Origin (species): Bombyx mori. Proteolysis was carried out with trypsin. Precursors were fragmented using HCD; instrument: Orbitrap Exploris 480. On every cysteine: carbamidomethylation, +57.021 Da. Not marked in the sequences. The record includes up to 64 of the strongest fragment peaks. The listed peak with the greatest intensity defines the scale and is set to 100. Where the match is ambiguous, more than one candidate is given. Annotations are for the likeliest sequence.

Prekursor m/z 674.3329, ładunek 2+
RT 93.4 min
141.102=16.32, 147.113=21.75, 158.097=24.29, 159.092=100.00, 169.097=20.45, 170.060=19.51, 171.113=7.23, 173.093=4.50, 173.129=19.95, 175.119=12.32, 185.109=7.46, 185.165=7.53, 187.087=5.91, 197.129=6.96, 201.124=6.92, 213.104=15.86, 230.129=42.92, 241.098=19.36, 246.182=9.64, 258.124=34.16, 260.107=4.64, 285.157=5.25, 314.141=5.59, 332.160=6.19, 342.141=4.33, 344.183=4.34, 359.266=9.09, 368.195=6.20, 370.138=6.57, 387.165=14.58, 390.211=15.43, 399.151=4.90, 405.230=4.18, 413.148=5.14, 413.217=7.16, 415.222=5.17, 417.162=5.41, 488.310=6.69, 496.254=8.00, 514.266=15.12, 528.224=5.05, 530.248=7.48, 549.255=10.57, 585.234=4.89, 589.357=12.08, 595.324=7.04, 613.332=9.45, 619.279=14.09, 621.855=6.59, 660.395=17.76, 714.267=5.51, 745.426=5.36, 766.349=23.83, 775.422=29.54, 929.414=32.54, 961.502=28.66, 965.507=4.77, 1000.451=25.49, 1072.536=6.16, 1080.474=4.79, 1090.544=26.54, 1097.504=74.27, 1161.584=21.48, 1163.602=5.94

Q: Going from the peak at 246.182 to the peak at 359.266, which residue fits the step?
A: The spacing comes out at 113.084. That corresponds to leucine or isoleucine (L/I), residue mass 113.084.

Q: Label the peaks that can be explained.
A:
m/z 159.092: immonium W
m/z 230.129: a2+
m/z 258.124: b2+
m/z 775.422: y7+
m/z 961.502: y8+
m/z 1090.544: y9+
m/z 147.113: y1+
m/z 1161.584: y10+
m/z 660.395: y6+
m/z 387.165: b3+
m/z 589.357: y5+
m/z 246.182: y2+
m/z 359.266: y3+
m/z 488.310: y4+
m/z 1072.536: y9-H2O+
m/z 417.162: internal DATE
m/z 415.222: internal ATEL
m/z 173.093: internal AT
m/z 344.183: internal TEL

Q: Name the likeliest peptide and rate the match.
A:
#1 WAEWDATELVK, 99%
Apparently also in the isolation window: TVQNAVITVPAYFNDSQR (3+), giving y1+ 175.119, b2+ 201.124, y3+ 390.211, b5+ 514.266, b6+ 613.332, y5+ 619.279, y6+ 766.349, y7+ 929.414, y8+ 1000.451, y9+ 1097.504